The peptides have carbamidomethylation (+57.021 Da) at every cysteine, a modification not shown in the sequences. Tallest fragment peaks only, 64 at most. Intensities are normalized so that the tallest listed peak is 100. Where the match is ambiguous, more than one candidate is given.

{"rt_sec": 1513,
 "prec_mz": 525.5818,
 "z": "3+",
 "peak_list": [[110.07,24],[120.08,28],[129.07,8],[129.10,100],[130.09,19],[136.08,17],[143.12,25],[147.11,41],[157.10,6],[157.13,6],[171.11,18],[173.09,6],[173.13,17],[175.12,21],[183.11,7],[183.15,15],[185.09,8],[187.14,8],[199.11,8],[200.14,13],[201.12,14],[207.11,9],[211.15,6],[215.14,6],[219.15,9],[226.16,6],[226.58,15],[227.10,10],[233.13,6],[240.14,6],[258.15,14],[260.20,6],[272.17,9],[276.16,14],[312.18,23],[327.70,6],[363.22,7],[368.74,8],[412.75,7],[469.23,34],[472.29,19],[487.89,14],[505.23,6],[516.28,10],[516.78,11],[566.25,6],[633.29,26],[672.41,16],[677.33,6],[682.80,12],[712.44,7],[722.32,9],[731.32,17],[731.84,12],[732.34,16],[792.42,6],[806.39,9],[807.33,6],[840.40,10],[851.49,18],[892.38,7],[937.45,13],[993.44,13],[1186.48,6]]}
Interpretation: LPSFHTCVGANDEK [confident, 99%]
Molecular formula: C67H103N19O23S | Precursor mass error: +2.6 ppm | Explained intensity: 43% | Protein: Monodehydroascorbate reductase 4, peroxisomal (MDAR4, Q9LK94) | Protein positions: 62-75 | Measured neutral mass: 1573.724 Da
Fragment matches:
129.10,y1-H2O
147.11,y1
120.08,imm. F
633.29,y6
110.07,imm. H
130.09,y1-NH3
731.32,y13²⁺
732.34,y7
183.15,a2
276.16,y2
258.15,y2-H2O
487.89,y13³⁺
993.44,y9
682.80,y12²⁺
722.32,y13-H2O²⁺
892.38,y8
505.23,y4
211.15,b2

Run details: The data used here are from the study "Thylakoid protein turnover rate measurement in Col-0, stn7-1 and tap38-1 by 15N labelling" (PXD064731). The sample originates from Arabidopsis thaliana. Sample conditions: strain: Col-0; genotype: wild type; treatment: 15N metabolic labelling. The digesting enzyme was trypsin. The mass spectrometer used was Orbitrap Exploris 240, with HCD as the fragmentation method.